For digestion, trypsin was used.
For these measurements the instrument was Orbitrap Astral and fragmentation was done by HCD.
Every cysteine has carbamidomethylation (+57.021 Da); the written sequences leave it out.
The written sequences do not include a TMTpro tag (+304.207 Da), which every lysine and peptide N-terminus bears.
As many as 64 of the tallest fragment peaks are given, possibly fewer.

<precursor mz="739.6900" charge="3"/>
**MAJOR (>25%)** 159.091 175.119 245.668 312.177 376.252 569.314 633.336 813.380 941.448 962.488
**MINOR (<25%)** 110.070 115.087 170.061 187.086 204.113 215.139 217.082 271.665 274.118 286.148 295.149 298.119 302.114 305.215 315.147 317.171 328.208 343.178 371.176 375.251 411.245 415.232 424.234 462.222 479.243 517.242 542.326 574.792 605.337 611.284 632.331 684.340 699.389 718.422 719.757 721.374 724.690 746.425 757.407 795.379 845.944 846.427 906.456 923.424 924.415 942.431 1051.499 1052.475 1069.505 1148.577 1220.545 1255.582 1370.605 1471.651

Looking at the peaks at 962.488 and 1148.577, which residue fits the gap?
The spacing of 186.089 matches tryptophan (W), whose residue mass is 186.079.

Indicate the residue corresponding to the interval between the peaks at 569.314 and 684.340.
A difference of 115.026 is observed; it matches aspartate (D), residue mass 115.027.

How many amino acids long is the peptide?
Length: 16 residues.

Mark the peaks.
| m/z | ion |
|---|---|
| 110.070 | Imm-H |
| 159.091 | Imm-W |
| 175.119 | y1 |
| 215.139 | int IT |
| 217.082 | int TD |
| 274.118 | int DW-CO |
| 295.149 | y2-NH3 |
| 302.114 | int DW |
| 305.215 | intact tag |
| 312.177 | y2 |
| 315.147 | int WQ |
| 371.176 | int PCI |
| 376.252 | b1 |
| 411.245 | y3 |
| 462.222 | y8-H2O++ |
| 569.314 | y5 |
| 605.337 | a3 |
| 633.336 | b3 |
| 684.340 | y6 |
| 718.422 | a4 |
| 746.425 | b4 |
| 795.379 | y7-H2O |
| 813.380 | y7 |
| 923.424 | y8-H2O |
| 924.415 | y8-NH3 |
| 941.448 | y8 |
| 962.488 | b6 |
| 1051.499 | y9-H2O |
| 1052.475 | y9-NH3 |
| 1069.505 | y9 |
| 1148.577 | b7 |
| 1255.582 | y10 |
| 1370.605 | y11 |
| 1471.651 | y12 |

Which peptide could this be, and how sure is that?
APCITDWQQEDGTVHR 99%